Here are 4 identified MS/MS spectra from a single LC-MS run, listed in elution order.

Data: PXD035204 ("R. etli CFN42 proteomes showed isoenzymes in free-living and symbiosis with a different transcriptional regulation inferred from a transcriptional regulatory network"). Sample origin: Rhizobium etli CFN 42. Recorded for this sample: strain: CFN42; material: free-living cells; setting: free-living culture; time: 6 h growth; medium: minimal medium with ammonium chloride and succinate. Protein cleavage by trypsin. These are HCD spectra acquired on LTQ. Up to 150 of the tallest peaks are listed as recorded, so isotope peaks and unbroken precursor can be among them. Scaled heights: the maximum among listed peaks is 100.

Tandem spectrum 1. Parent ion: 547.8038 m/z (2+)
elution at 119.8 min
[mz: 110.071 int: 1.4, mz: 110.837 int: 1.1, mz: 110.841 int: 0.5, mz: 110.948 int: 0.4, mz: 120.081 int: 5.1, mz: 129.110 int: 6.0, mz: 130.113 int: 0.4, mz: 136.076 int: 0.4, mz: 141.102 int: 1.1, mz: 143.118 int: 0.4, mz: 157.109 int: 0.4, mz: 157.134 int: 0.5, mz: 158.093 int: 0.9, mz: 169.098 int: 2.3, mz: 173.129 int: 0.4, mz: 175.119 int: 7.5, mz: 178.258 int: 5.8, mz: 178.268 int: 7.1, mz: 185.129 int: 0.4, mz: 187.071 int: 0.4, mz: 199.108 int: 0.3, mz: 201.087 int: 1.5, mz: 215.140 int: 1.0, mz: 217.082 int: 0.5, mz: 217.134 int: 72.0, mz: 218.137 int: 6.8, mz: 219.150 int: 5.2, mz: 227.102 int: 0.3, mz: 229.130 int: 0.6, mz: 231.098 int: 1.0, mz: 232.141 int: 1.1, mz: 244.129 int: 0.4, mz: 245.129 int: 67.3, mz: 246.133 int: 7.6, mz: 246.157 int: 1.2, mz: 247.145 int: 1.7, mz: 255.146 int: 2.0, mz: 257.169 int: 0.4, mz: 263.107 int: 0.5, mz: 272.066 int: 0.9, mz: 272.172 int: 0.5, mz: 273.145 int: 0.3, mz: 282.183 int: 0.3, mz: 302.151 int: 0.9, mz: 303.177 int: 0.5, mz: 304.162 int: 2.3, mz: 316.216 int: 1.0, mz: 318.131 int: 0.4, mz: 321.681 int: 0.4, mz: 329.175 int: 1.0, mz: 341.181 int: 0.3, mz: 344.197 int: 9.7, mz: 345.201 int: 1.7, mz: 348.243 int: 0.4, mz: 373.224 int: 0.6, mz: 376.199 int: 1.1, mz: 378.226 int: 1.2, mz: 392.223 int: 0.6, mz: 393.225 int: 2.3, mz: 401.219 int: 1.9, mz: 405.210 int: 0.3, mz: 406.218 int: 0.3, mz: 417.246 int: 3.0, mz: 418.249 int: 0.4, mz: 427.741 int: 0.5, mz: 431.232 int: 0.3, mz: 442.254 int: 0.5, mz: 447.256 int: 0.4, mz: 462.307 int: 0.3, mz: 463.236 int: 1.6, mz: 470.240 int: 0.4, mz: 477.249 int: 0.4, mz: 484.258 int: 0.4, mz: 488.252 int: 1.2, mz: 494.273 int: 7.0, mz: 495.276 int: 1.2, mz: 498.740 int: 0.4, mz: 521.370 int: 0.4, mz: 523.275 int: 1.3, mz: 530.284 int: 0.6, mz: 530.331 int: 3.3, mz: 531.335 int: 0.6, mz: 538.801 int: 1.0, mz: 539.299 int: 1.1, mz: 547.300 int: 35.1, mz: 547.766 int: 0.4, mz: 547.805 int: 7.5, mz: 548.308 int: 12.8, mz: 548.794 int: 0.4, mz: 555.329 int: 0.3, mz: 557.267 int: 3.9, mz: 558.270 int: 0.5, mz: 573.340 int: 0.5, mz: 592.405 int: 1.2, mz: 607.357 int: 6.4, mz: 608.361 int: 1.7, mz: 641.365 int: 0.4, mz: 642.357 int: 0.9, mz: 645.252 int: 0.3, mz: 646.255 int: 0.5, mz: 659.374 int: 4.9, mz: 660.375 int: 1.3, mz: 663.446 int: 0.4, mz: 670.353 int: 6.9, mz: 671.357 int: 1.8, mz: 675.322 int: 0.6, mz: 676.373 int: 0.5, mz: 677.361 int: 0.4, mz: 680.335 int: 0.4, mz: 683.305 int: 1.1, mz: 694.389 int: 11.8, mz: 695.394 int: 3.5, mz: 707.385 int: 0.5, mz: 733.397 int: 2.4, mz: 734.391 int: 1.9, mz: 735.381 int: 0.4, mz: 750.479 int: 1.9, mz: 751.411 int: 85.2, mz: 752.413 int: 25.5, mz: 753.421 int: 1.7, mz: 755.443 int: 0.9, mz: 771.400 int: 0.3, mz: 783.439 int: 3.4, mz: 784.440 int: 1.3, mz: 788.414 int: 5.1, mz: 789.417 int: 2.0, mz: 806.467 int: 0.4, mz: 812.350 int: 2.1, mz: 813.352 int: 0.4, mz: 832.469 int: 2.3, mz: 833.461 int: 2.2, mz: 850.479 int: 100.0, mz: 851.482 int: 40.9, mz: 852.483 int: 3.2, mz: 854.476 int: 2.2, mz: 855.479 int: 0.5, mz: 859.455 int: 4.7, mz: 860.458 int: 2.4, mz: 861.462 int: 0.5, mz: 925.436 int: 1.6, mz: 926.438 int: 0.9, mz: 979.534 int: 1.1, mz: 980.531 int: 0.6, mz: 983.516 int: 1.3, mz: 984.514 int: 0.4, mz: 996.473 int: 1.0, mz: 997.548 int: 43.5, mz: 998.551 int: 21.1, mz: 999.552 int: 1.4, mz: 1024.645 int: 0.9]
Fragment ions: 175.119 is y1, 246.157 is y2, 393.225 is y3, 494.273 is y4, 607.357 is y5, 694.389 is y6, 751.411 is y7, 850.479 is y8, 997.548 is y9, 245.129 is b2, 344.197 is b3, 401.219 is b4, 488.252 is b5, 157.109 is y1-H2O, 158.093 is y1-NH3, 229.130 is y2-NH3, 376.199 is y3-NH3, 477.249 is y4-NH3, 676.373 is y6-H2O, 677.361 is y6-NH3, 733.397 is y7-H2O, 734.391 is y7-NH3, 832.469 is y8-H2O, 833.461 is y8-NH3, 979.534 is y9-H2O, 470.240 is b5-H2O, 217.134 is a2, 373.224 is a4, 538.801 is precursor-H2O 2+, 547.805 is precursor 2+, 215.140 is LT internal, 219.150 is FV-CO internal, 244.129 is VGS internal, 247.145 is FV internal, 120.081 is immonium F, 218.137 is a2 iso1, 246.133 is b2 iso1, 345.201 is b3 iso1, 495.276 is y4 iso1, 539.299 is precursor-H2O 2+ iso1, 608.361 is y5 iso1, 695.394 is y6 iso1, 752.413 is y7 iso1, 753.421 is y7 iso2, 851.482 is y8 iso1, 852.483 is y8 iso2, 980.531 is y9-H2O iso1, 998.551 is y9 iso1, 999.552 is y9 iso2
Ranking:
* PFVGSLTFAR, probability 99%
Molecular formula: C52H79N13O13 | Theoretical neutral mass: 1093.5920 Da | Bond coverage: 9 of 9 | Peptide ends: one end was not made by the enzyme

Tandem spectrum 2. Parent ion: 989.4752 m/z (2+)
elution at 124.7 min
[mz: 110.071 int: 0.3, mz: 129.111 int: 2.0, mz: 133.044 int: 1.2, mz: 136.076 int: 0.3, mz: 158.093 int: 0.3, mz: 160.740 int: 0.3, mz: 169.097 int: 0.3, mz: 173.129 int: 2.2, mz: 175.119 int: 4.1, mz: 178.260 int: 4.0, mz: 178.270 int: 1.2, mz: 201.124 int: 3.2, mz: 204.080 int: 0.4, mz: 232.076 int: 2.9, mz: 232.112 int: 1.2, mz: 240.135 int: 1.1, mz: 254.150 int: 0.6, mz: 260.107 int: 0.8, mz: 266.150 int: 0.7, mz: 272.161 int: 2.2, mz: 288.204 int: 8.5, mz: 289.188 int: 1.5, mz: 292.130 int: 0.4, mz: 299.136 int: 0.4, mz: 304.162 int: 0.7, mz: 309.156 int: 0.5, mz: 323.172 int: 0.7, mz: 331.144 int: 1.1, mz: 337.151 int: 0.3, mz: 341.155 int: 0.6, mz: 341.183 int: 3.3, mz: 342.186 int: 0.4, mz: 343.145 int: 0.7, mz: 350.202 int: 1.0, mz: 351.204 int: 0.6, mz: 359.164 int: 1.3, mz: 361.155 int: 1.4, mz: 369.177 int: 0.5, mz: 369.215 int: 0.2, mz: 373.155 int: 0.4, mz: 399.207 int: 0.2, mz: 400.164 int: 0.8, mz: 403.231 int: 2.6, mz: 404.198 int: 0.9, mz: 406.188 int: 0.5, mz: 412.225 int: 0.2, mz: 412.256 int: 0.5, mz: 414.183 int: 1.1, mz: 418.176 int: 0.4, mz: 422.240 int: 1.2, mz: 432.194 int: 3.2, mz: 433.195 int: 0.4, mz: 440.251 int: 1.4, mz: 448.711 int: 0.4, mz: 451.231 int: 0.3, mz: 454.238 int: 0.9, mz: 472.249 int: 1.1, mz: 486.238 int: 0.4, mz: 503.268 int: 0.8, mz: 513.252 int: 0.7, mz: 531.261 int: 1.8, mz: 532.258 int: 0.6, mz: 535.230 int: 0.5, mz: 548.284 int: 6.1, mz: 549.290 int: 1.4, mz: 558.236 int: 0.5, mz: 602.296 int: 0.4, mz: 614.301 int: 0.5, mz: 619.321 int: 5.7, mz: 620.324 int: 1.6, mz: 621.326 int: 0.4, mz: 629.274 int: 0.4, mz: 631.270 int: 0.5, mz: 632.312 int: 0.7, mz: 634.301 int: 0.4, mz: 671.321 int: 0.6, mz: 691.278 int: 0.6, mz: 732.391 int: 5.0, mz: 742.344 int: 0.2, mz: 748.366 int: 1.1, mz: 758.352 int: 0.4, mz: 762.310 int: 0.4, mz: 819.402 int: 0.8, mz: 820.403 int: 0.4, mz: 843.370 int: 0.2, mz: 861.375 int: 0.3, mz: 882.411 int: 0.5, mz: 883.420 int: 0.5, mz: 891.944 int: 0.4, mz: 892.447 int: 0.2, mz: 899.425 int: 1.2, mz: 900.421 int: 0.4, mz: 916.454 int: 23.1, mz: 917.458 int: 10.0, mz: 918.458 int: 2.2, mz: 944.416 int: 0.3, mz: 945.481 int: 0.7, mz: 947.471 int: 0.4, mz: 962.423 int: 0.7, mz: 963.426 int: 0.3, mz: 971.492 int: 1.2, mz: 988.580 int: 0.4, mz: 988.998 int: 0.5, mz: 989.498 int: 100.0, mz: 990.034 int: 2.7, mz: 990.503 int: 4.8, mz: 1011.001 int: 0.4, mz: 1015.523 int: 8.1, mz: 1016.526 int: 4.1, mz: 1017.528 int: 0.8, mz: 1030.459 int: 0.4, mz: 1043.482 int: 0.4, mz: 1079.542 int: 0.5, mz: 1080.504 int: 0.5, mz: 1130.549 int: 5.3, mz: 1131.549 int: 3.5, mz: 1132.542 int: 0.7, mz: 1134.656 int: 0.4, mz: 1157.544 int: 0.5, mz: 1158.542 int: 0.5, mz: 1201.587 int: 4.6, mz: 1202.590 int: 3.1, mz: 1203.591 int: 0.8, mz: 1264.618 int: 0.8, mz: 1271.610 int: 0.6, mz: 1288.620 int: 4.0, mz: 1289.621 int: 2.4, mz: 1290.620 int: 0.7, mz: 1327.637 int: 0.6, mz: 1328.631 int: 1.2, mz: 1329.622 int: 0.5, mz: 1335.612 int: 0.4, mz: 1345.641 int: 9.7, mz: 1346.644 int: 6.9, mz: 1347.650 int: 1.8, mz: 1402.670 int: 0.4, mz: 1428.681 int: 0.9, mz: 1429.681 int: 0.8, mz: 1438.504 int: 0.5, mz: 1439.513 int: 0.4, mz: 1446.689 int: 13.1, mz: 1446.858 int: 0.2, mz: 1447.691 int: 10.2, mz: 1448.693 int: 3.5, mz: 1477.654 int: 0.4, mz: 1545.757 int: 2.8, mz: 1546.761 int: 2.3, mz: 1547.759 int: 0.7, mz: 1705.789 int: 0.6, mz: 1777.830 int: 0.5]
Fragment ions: 175.119 is y1, 304.162 is y2, 451.231 is y3, 548.284 is y4, 619.321 is y5, 748.366 is y6, 819.402 is y7, 916.454 is y8, 1015.523 is y9, 1130.549 is y10, 1201.587 is y11, 1288.620 is y12, 1345.641 is y13, 1446.689 is y14, 1545.757 is y15, 1705.789 is y16, 201.124 is b2, 272.161 is b3, 432.194 is b4, 531.261 is b5, 632.312 is b6, 962.423 is b10, 1158.542 is b12, 158.093 is y1-NH3, 602.296 is y5-NH3, 899.425 is y8-NH3, 1327.637 is y13-H2O, 1428.681 is y14-H2O, 254.150 is b3-H2O, 414.183 is b4-H2O, 513.252 is b5-H2O, 614.301 is b6-H2O, 671.321 is b7-H2O, 758.352 is b8-H2O, 944.416 is b10-H2O, 1043.482 is b11-H2O, 173.129 is a2, 404.198 is a4, 503.268 is a5, 169.097 is PA internal, 204.080 is AC[Carbamidomethyl]-CO internal, 232.076 is AC[Carbamidomethyl] internal, 232.112 is C[Carbamidomethyl]V-CO internal, 260.107 is C[Carbamidomethyl]V internal, 331.144 is AC[Carbamidomethyl]V internal, 343.145 is C[Carbamidomethyl]VT-H2O internal, 361.155 is C[Carbamidomethyl]VT internal, 369.177 is PAEA internal, 418.176 is C[Carbamidomethyl]VTG internal, 133.044 is immonium C(cam), 433.195 is b4 iso1, 549.290 is y4 iso1, 620.324 is y5 iso1, 621.326 is y5 iso2, 820.403 is y7 iso1, 900.421 is y8-NH3 iso1, 917.458 is y8 iso1, 918.458 is y8 iso2, 963.426 is b10 iso1, 1016.526 is y9 iso1, 1017.528 is y9 iso2, 1131.549 is y10 iso1, 1202.590 is y11 iso1, 1203.591 is y11 iso2, 1289.621 is y12 iso1, 1290.620 is y12 iso2, 1328.631 is y13-H2O iso1, 1346.644 is y13 iso1, 1347.650 is y13 iso2, 1429.681 is y14-H2O iso1, 1447.691 is y14 iso1, 1448.693 is y14 iso2, 1546.761 is y15 iso1, 1547.759 is y15 iso2
Ranking:
* SIAC[Carbamidomethyl]VTGSADVPAEAPFER as its M+1 isotope, probability 99%
Molecular formula: C84H133N23O30S | Theoretical neutral mass: 1975.9309 Da | Bond coverage: 17 of 18

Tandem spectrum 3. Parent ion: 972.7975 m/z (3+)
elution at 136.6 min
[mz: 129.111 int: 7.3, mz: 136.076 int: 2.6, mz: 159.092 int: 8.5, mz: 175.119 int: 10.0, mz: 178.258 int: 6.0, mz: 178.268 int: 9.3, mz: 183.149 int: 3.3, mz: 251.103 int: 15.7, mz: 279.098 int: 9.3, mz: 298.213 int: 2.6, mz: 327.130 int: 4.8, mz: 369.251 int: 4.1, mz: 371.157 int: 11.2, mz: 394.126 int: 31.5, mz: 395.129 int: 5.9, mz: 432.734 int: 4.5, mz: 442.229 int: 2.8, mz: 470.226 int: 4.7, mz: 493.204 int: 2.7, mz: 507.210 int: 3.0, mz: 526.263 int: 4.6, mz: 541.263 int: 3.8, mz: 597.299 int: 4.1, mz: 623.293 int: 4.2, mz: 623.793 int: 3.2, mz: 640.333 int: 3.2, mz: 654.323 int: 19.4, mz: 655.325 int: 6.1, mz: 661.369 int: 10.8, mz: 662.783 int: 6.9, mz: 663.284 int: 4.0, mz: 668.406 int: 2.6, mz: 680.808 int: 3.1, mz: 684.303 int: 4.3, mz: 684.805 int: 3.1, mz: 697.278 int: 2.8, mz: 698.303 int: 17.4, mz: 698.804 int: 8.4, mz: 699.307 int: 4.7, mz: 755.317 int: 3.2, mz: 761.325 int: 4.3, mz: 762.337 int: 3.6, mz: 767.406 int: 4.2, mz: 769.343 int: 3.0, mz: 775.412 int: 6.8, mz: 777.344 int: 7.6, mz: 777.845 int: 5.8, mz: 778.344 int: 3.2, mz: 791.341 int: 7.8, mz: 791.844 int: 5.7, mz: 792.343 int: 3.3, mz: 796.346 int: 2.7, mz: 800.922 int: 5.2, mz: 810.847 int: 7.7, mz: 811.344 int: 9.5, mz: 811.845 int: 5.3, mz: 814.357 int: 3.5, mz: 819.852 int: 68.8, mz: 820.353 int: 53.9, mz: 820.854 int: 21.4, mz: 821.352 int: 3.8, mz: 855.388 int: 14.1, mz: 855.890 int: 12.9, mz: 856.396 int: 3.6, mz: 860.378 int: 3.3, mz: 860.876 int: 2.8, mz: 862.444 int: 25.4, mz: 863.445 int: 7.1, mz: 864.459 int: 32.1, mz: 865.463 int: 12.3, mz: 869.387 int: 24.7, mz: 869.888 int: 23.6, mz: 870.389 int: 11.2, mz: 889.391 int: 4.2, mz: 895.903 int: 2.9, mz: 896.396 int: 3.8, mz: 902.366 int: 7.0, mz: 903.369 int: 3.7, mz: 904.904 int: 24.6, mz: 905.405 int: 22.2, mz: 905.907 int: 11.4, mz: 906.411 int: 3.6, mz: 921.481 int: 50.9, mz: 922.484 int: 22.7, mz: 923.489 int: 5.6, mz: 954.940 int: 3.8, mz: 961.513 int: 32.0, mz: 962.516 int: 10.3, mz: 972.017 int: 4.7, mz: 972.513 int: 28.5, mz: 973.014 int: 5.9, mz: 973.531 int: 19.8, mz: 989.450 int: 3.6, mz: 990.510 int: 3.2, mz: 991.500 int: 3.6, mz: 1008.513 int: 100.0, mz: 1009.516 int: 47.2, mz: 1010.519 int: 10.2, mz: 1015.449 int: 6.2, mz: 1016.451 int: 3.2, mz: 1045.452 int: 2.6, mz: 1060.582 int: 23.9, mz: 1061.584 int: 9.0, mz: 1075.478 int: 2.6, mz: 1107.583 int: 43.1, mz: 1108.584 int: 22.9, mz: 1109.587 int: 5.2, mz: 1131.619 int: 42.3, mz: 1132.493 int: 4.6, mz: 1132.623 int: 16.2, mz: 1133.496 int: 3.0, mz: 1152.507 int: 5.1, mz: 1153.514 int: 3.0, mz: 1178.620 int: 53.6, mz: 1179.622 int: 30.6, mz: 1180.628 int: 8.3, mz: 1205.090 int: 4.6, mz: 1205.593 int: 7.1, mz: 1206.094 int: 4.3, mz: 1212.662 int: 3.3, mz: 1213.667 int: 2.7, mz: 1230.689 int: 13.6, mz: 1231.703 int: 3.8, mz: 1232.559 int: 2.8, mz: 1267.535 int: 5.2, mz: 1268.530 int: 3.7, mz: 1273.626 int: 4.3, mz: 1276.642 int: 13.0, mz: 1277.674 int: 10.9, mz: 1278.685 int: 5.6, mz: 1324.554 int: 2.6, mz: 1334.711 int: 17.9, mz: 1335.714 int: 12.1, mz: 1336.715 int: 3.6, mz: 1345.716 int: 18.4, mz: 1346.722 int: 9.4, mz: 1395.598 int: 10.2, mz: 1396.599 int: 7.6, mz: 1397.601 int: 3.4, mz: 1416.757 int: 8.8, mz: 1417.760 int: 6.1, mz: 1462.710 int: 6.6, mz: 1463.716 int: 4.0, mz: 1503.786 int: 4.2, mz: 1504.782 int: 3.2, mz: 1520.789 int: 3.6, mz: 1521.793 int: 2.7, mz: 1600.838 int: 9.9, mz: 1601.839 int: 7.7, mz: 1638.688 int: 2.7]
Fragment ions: 175.119 is y1, 526.263 is y4, 597.299 is y5, 654.323 is y6, 767.406 is y7, 864.459 is y8, 432.734 is y8 2+, 921.481 is y9, 1008.513 is y10, 1107.583 is y11, 1178.620 is y12, 1334.711 is y14, 1520.789 is y15, 1205.090 is y24 2+, 279.098 is b2, 394.126 is b3, 507.210 is b4, 902.366 is b8, 1015.449 is b9, 1152.507 is b10, 1267.535 is b11, 1324.554 is b12, 662.783 is b12 2+, 1395.598 is b13, 698.303 is b13 2+, 791.341 is b14 2+, 1638.688 is b15, 819.852 is b15 2+, 869.387 is b16 2+, 904.904 is b17 2+, 990.510 is y10-H2O, 810.847 is b15-H2O 2+, 811.344 is b15-NH3 2+, 860.378 is b16-H2O 2+, 895.903 is b17-H2O 2+, 896.396 is b17-NH3 2+, 989.450 is b19-NH3 2+, 251.103 is a2, 136.076 is immonium Y, 159.092 is immonium W, 395.129 is b3 iso1, 655.325 is y6 iso1, 663.284 is b12 2+ iso1, 698.804 is b13 2+ iso1, 699.307 is b13 2+ iso2, 791.844 is b14 2+ iso1, 792.343 is b14 2+ iso2, 811.845 is b15-NH3 2+ iso1, 820.353 is b15 2+ iso1, 820.854 is b15 2+ iso2, 821.352 is b15 2+ iso3, 860.876 is b16-H2O 2+ iso1, 865.463 is y8 iso1, 869.888 is b16 2+ iso1, 870.389 is b16 2+ iso2, 903.369 is b8 iso1, 905.405 is b17 2+ iso1, 905.907 is b17 2+ iso2, 906.411 is b17 2+ iso3, 922.484 is y9 iso1, 923.489 is y9 iso2, 1009.516 is y10 iso1, 1010.519 is y10 iso2, 1016.451 is b9 iso1, 1108.584 is y11 iso1, 1109.587 is y11 iso2, 1153.514 is b10 iso1, 1179.622 is y12 iso1, 1180.628 is y12 iso2, 1205.593 is y24 2+ iso1, 1206.094 is y24 2+ iso2, 1268.530 is b11 iso1, 1335.714 is y14 iso1, 1336.715 is y14 iso2, 1396.599 is b13 iso1, 1397.601 is b13 iso2, 1521.793 is y15 iso1
Ranking:
* DYDISGNHIHDGAWGVAVSGPIGASYTR as its M+1 isotope, probability 99%
Molecular formula: C128H187N37O42 | Theoretical neutral mass: 2914.3634 Da | Bond coverage: 21 of 27

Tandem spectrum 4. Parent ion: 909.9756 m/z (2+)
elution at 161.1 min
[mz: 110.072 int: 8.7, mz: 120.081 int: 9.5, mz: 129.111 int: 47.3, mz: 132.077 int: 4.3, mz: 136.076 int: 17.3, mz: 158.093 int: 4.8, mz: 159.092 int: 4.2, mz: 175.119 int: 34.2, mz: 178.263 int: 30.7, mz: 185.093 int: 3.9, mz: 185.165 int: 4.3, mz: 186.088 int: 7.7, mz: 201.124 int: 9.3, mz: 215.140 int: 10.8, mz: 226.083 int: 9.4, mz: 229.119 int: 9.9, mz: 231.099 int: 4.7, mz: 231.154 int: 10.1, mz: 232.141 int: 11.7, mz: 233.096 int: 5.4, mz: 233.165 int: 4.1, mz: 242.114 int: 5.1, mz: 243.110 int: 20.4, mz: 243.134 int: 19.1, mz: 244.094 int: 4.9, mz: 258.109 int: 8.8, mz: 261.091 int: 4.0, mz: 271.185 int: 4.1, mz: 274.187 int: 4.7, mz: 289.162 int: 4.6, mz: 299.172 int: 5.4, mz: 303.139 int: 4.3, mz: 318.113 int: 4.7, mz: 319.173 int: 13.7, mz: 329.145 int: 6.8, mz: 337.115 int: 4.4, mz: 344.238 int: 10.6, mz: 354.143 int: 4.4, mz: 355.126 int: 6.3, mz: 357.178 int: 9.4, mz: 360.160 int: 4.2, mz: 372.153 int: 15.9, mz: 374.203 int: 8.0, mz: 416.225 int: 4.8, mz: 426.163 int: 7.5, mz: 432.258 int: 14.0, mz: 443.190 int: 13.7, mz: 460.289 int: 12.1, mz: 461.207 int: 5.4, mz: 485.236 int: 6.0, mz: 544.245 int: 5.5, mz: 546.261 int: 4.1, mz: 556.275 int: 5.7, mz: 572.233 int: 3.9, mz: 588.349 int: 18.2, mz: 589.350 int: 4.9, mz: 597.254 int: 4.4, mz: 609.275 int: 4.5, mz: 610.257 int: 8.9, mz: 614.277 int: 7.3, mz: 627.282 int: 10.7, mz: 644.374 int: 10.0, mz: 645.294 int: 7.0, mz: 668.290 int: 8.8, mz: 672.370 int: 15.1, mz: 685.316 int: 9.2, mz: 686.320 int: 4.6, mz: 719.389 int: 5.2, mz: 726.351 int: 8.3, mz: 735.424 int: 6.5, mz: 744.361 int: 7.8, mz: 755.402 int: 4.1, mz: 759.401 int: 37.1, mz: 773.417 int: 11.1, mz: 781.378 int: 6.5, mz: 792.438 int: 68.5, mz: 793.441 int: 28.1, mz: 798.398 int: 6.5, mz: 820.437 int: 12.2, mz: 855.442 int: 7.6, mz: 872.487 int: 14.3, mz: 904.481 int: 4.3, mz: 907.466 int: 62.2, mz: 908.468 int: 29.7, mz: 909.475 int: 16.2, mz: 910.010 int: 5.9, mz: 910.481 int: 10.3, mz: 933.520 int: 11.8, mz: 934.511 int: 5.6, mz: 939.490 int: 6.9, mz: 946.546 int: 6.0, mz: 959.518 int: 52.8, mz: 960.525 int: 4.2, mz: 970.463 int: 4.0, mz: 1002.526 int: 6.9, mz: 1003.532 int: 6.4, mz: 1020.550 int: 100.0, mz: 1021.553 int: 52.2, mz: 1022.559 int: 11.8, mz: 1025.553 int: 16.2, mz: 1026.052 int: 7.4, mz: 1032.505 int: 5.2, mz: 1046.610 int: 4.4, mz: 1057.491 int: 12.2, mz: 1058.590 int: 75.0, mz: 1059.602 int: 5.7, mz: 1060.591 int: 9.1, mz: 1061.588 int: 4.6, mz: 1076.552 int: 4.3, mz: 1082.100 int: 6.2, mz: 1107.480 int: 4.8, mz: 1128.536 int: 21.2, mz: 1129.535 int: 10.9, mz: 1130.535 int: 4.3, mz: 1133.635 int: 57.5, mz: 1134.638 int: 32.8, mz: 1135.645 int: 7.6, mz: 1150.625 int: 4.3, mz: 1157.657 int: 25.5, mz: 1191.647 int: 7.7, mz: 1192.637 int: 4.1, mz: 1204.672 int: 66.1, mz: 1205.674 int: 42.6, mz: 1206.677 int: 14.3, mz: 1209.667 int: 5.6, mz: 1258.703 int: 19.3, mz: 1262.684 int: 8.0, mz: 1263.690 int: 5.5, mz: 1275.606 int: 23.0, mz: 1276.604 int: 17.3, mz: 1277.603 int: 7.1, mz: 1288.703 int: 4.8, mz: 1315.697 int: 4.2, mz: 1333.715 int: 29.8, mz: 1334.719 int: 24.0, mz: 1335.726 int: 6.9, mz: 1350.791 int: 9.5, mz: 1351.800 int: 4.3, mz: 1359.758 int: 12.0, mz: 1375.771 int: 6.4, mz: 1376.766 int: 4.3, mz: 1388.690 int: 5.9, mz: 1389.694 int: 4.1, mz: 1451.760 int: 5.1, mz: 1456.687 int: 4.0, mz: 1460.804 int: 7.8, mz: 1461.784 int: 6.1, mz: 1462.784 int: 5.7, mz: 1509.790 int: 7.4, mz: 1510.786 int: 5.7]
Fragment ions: 175.119 is y1, 232.141 is y2, 319.173 is y3, 432.258 is y4, 588.349 is y6, 735.424 is y7, 792.438 is y8, 907.466 is y9, 1020.550 is y10, 1133.635 is y11, 1204.672 is y12, 1333.715 is y13, 1461.784 is y14, 243.134 is b2, 357.178 is b3, 485.236 is b4, 614.277 is b5, 685.316 is b6, 798.398 is b7, 158.093 is y1-NH3, 1315.697 is y13-H2O, 597.254 is b5-NH3, 668.290 is b6-NH3, 781.378 is b7-NH3, 215.140 is a2, 909.475 is precursor 2+, 201.124 is LS internal, 226.083 is EN-H2O internal, 229.119 is ID internal, 243.110 is NQ internal, 244.094 is EN internal, 258.109 is QE internal, 329.145 is QEA internal, 354.143 is ENQ-H2O internal, 372.153 is ENQ internal, 443.190 is NQEA internal, 120.081 is immonium F, 589.350 is y6 iso1, 686.320 is b6 iso1, 793.441 is y8 iso1, 908.468 is y9 iso1, 1021.553 is y10 iso1, 1022.559 is y10 iso2, 1134.638 is y11 iso1, 1135.645 is y11 iso2, 1205.674 is y12 iso1, 1206.677 is y12 iso2, 1334.719 is y13 iso1, 1335.726 is y13 iso2, 1462.784 is y14 iso1
Ranking:
* LENQEAIIDGFGVLSGR as its M+1 isotope, probability 99%
Molecular formula: C79H128N22O27 | Theoretical neutral mass: 1816.9319 Da | Bond coverage: 14 of 16